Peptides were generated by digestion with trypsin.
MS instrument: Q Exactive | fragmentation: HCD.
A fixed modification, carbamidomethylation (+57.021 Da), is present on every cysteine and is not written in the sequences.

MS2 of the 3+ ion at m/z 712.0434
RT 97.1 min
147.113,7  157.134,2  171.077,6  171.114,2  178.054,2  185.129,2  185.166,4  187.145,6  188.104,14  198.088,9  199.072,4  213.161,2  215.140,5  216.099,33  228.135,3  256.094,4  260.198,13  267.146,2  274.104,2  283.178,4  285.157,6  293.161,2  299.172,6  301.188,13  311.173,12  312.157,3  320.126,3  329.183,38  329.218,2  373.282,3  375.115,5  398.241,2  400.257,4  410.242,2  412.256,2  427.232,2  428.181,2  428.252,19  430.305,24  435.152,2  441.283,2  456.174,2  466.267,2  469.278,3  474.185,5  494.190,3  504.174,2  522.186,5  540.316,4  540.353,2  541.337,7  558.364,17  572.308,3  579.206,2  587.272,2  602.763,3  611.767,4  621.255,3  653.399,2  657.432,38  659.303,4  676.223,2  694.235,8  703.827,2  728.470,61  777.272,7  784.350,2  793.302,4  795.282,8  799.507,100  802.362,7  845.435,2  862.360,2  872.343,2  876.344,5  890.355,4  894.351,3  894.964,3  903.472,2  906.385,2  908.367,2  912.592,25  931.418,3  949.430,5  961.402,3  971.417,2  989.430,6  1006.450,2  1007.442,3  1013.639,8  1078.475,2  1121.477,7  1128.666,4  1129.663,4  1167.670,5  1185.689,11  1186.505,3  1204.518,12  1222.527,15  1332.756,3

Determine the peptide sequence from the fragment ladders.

The precursor has m/z 712.0434 and charge 3+, which gives a neutral mass of 2133.108 Da.

y ladder, read from the C-terminal end, beginning with water plus a proton (19.018):
y1 147.113: +128.095 = K
y2 260.198: +113.085 = L/I
y3 373.282: +113.084 = L/I
y4 430.305: +57.023 = G
y5 558.364: +128.059 = Q
y6 657.432: +99.068 = V
y7 728.470: +71.038 = A
y8 799.507: +71.037 = A
y9 912.592: +113.085 = L/I
y10 1013.639: +101.047 = T
y11 1128.666: +115.027 = D
y12 1185.689: +57.023 = G
y13 1332.756: +147.067 = F
From the end of the y ladder to the whole peptide (MH+): 801.36 = an unassigned stretch

b ions, from the N-terminus, starting at a proton (1.007):
b2 216.099: +215.092 = a gap, perhaps N + T, or Q + S
b3 329.183: +113.084 = L/I
b4 428.252: +99.069 = V
b6 572.308: +144.056 = a gap, perhaps G + S
b8 802.362: +230.054 = tentatively D + D
b9 949.430: +147.068 = F
b10 1006.450: +57.020 = G
b11 1121.477: +115.027 = D
b12 1222.527: +101.050 = T

Putting the steps together: <215.092>LV<144.056><230.054>FGDTLAAVQGLLK. This is not a full sequence. Mass does not tell L from I, so L stands for either.

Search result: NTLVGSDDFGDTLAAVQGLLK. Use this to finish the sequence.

215.092 Da is NT, whose residues add up to 215.091.
144.056 Da is GS, whose residues add up to 144.053.
230.054 Da is DD, whose residues add up to 230.054.
Whole peptide: calculated 2133.095 Da, measured 2133.108.

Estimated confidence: high
Assignments:
m/z 147.113: y1+
m/z 260.198: y2+
m/z 373.282: y3+
m/z 187.145: y3++
m/z 430.305: y4+
m/z 558.364: y5+
m/z 657.432: y6+
m/z 329.218: y6++
m/z 728.470: y7+
m/z 799.507: y8+
m/z 400.257: y8++
m/z 912.592: y9+
m/z 1013.639: y10+
m/z 1128.666: y11+
m/z 1185.689: y12+
m/z 1332.756: y13+
m/z 903.472: y18++
m/z 216.099: b2+
m/z 329.183: b3+
m/z 428.252: b4+
m/z 572.308: b6+
m/z 802.362: b8+
m/z 949.430: b9+
m/z 1006.450: b10+
m/z 1121.477: b11+
m/z 1222.527: b12+
m/z 541.337: y5-NH3+
m/z 1167.670: y12-H2O+
m/z 894.964: y18-NH3++
m/z 198.088: b2-H2O+
m/z 199.072: b2-NH3+
m/z 311.173: b3-H2O+
m/z 312.157: b3-NH3+
m/z 410.242: b4-H2O+
m/z 784.350: b8-H2O+
m/z 931.418: b9-H2O+
m/z 989.430: b10-NH3+
m/z 1204.518: b12-H2O+
m/z 188.104: a2+
m/z 301.188: a3+
m/z 157.134: internal-LA-CO
m/z 171.114: internal-AV
m/z 185.129: internal-LA
m/z 185.166: internal-LV-CO
m/z 213.161: internal-LV
m/z 215.140: internal-TL
m/z 228.135: internal-VQ
m/z 256.094: internal-GDT-H2O
m/z 274.104: internal-GDT
m/z 285.157: internal-VQG
m/z 299.172: internal-AVQ
m/z 320.126: internal-DFG
m/z 375.115: internal-GSDD
m/z 398.241: internal-VQGL
m/z 412.256: internal-QGLL
m/z 435.152: internal-DDFG
m/z 1129.663: y11+ isotope